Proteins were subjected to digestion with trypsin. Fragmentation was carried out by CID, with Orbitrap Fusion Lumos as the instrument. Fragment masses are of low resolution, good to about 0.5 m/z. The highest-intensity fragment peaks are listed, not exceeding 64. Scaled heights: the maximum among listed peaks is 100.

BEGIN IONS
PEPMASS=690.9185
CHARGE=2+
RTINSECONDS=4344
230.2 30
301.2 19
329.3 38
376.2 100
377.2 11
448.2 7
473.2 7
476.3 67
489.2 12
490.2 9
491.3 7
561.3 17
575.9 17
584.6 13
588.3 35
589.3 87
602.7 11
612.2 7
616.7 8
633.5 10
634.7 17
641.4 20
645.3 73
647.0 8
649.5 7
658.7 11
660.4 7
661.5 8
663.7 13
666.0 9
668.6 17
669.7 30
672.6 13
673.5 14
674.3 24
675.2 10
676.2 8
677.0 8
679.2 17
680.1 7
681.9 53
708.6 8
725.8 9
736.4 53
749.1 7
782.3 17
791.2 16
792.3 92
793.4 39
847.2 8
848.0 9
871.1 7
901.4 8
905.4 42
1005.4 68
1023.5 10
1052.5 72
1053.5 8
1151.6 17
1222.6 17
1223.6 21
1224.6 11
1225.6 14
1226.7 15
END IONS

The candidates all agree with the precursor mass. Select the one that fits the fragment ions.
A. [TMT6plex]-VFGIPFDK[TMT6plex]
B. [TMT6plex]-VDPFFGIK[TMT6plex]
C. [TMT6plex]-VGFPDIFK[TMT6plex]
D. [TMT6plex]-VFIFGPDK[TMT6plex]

D

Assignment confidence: confident
Assigned peaks: 376.2 [y1] | 588.3 [y3] | 645.3 [y4] | 792.3 [y5] | 905.4 [y6] | 1052.5 [y7] | 329.3 [b1] | 476.3 [b2] | 589.3 [b3] | 736.4 [b4] | 1005.4 [b7] | 473.2 [y2-H2O] | 301.2 [a1] | 448.2 [a2] | 561.3 [a3] | 681.9 [prec-H2O²⁺] | 377.2 [y1 isotope] | 1053.5 [y7 isotope]